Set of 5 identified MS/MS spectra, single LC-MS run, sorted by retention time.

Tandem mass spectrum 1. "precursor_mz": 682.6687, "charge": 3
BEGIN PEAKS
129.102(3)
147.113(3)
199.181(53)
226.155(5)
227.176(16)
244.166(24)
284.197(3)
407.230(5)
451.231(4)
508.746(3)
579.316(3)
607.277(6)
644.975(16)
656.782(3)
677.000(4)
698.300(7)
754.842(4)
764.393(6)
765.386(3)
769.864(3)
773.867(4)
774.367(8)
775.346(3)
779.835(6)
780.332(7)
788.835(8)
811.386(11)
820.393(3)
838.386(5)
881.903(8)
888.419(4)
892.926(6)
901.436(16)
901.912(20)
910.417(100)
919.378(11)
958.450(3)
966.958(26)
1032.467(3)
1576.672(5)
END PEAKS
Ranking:
1) LLGSESTRGEDHGQATYPK: almost certain, 99%
PTMs: none | Chemical formula: C86H136N26O32
Fragment annotation:
147.113 y1
244.166 y2
407.230 y3
579.316 y5
764.393 y7
451.231 y8++
508.746 y9++
773.867 y14++
838.386 y15++
881.903 y16++
910.417 y17++
607.277 y17+++
966.958 y18++
644.975 y18+++
227.176 b2
284.197 b3
769.864 b15++
820.393 b16++
901.912 b17++
129.102 y1-H2O
226.155 y2-H2O
958.450 y18-NH3++
811.386 b16-H2O++
199.181 a2
677.000 prec-NH3+++
774.367 y14++ isotope

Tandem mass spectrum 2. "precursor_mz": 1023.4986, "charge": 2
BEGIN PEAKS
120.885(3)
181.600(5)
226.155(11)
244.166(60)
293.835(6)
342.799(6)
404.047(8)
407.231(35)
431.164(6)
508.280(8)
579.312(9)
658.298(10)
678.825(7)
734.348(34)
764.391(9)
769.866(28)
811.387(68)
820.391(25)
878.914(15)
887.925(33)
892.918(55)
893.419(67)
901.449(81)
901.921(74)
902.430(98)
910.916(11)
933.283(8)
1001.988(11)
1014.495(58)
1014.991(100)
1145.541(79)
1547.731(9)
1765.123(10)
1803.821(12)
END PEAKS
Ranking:
1) LLGSESTRGEDHGQATYPK: highly likely, 85%
PTMs: none | Chemical formula: C86H136N26O32
Fragment annotation:
244.166 y2
407.231 y3
508.280 y4
579.312 y5
764.391 y7
901.449 y8
1145.541 b11
734.348 b14++
769.866 b15++
820.391 b16++
901.921 b17++
226.155 y2-H2O
811.387 b16-H2O++
892.918 b17-H2O++
893.419 b17-NH3++
1014.495 prec-H2O++
1014.991 prec-NH3++
902.430 b17++ isotope

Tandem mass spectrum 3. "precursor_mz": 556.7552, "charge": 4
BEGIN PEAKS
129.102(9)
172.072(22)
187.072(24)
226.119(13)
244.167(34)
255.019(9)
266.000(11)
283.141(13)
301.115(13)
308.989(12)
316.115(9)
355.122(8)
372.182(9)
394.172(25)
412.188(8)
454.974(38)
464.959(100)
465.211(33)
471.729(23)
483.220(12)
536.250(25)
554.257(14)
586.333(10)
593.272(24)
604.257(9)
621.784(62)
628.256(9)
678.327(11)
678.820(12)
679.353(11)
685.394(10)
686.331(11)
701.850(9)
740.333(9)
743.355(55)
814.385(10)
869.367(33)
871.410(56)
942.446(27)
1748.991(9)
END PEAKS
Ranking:
1) EGPQAAGEELGNEAGAGAM[Oxidation]SHPK: almost certain, 99%
PTMs: oxidation on M19 | Chemical formula: C90H142N28O36S
Fragment annotation:
244.167 y2
686.331 y6
743.355 y7
372.182 y7++
814.385 y8
871.410 y9
942.446 y10
471.729 y10++
536.250 y11++
593.272 y12++
621.784 y13++
678.327 y14++
187.072 b2
412.188 b4
483.220 b5
554.257 b6
740.333 b8
869.367 b9
129.102 y1-H2O
226.119 y4-NH3++
679.353 y7-CH4SO
394.172 b4-H2O
465.211 b5-H2O
172.072 int GN
283.141 int GPQ
301.115 int GNE
316.115 int GEE

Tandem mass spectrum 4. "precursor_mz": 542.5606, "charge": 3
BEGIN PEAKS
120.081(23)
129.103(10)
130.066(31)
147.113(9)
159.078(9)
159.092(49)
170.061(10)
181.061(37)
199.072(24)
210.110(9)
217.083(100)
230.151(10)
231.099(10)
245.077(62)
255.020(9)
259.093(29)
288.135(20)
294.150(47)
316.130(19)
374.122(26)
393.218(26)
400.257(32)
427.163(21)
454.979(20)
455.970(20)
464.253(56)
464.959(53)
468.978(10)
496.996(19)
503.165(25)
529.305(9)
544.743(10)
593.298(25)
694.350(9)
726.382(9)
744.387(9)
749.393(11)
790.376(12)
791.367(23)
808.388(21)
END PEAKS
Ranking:
1) DEEEWENTEAVM[Oxidation]K: almost certain, 99%
PTMs: oxidation on M12 | Chemical formula: C67H100N16O29S
Fragment annotation:
147.113 y1
294.150 y2
393.218 y3
464.253 y4
593.298 y5
694.350 y6
808.388 y7
245.077 b2
374.122 b3
503.165 b4
129.103 y1-H2O
230.151 y2-CH4SO
400.257 y4-CH4SO
744.387 y7-CH4SO
790.376 y7-H2O
791.367 y7-NH3
217.083 a2
231.099 int TE
259.093 int EE
288.135 int EW-CO
316.130 int EW
159.092 immonium W

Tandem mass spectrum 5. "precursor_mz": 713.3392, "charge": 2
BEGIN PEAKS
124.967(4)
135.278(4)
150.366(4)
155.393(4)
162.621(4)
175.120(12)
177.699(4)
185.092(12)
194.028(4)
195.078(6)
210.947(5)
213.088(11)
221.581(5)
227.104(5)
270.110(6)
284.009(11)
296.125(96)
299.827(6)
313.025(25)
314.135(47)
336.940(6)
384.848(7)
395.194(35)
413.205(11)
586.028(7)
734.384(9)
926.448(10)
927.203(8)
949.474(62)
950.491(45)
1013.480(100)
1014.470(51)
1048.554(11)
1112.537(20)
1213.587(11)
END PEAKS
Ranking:
1) DPTVSQTFM[Oxidation]LDR: highly likely, 90%
PTMs: oxidation on M9 | Chemical formula: C60H96N16O22S
Fragment annotation:
175.120 y1
926.448 y7
1013.480 y8
1112.537 y9
1213.587 y10
213.088 b2
314.135 b3
413.205 b4
734.384 y6-CH4SO
949.474 y8-CH4SO
195.078 b2-H2O
296.125 b3-H2O
395.194 b4-H2O
185.092 a2

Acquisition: This one is from Homo sapiens. Cleaved with trypsin. Fragmentation was carried out by HCD.